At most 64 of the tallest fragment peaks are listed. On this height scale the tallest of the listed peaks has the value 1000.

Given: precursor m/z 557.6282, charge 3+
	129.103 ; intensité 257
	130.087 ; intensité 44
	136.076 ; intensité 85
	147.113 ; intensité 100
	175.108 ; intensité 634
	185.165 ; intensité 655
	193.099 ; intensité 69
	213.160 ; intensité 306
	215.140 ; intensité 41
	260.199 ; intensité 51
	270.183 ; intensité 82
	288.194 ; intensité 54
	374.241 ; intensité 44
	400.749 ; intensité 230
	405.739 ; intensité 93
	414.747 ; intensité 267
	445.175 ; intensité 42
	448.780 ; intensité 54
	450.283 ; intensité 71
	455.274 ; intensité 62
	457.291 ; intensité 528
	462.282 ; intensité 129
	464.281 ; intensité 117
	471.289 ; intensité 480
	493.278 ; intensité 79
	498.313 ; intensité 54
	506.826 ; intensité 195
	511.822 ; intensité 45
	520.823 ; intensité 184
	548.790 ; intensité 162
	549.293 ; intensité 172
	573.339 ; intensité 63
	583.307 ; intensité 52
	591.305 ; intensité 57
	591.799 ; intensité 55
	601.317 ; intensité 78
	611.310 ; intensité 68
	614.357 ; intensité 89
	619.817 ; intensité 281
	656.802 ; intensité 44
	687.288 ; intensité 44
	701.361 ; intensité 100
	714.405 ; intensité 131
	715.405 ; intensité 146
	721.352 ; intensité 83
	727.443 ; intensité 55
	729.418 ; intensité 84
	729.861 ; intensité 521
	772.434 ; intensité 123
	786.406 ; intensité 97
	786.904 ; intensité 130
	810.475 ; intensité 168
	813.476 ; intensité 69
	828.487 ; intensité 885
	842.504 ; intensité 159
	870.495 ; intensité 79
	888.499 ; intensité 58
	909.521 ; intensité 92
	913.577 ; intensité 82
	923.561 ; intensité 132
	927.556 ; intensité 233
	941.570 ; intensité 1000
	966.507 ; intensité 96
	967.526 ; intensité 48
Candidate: VLGYGSQGHAQAQNLK, probability 0.80 / VIGYGSQGHAQAQNLK, probability 0.20
Neutral mass: 1669.863 Da
Peak identities (best match):
129.103	y1-H2O
130.087	y1-NH3
136.076	imm. Y
147.113	y1
185.165	a2
213.160	b2
260.199	y2
270.183	b3
374.241	y3
573.339	y5
591.305	y11++
611.310	y12-NH3++
619.817	y12++
721.352	y14-NH3++
729.861	y14++
772.434	y7
786.406	y15++
786.904	y15++ isotope
966.507	y9

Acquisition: Source organism: Desulfofundulus sp. TPOSR. The sample: strain: TPOSR (DSM 110707); genome: GCF_011393055.1; material: cells; treatment: lactate (20 mM) as electron donor; time: mid-exponential phase. Enzyme used for proteolysis: trypsin. Fragmentation: HCD; instrument: Orbitrap Exploris 480.